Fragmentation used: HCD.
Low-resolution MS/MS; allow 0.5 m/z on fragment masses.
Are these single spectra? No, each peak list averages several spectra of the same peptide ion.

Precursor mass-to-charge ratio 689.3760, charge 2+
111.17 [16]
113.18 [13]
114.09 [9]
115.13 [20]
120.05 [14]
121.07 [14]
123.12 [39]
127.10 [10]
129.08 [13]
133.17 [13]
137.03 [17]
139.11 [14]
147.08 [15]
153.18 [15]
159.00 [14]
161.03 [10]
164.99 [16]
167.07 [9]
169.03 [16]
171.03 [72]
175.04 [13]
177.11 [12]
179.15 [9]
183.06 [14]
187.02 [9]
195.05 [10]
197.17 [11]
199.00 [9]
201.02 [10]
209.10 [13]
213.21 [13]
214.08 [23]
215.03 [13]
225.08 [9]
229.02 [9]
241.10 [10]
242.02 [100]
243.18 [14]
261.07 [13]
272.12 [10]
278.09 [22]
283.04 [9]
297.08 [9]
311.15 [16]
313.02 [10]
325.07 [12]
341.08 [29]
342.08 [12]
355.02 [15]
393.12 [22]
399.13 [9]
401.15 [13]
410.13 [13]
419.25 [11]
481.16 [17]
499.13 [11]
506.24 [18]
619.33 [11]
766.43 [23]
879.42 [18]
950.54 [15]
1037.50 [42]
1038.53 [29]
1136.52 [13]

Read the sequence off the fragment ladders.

The precursor ion (m/z 689.3760, charge 2+) has a neutral mass of 1376.737 Da.

y series, read from the C-terminus, starting from water plus a proton (19.018):
y1 147.08: +128.06 = K/Q
y2 278.09: +131.01 = M
y3 393.12: +115.03 = D
y4 506.24: +113.12 = L/I
y5 619.33: +113.09 = L/I
y6 766.43: +147.10 = F
y7 879.42: +112.99 = L/I
y8 950.54: +71.12 = A
y9 1037.50: +86.96 = S
y10 1136.52: +99.02 = V
What is left from the last y ion to MH+: 241.22 = a gap (could be K/Q + L/I, in either order)

The b series is read from the N-terminus and starts from a proton (1.007):
b2 171.03: +170.02 = a gap (could be A + V, or G + L/I, in either order)
b3 242.02: +70.99 = A
b4 341.08: +99.06 = V
b6 499.13: +158.05 = a gap (could be A + S, or G + T, in either order)

What the steps support is [170.02 Da]AVSALFLLDM(K/Q); they leave the rest open. L = Leu or Ile.

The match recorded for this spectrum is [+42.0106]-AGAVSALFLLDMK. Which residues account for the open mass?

170.02: [+42.0106]-AG, 170.069 by calculation
The whole peptide comes to 1376.737 Da, against 1376.737 measured.

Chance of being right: 99%
Interpreted peaks:
120.05 → imm F
129.08 → y1-H2O+
147.08 → y1+
171.03 → b2+
214.08 → a3+
242.02 → b3+
261.07 → y2-NH3+
278.09 → y2+
341.08 → b4+
393.12 → y3+
410.13 → b5-H2O+
481.16 → b6-H2O+
499.13 → b6+
506.24 → y4+
619.33 → y5+
766.43 → y6+
879.42 → y7+
950.54 → y8+
1037.50 → y9+
1038.53 → y9+ M+1
1136.52 → y10+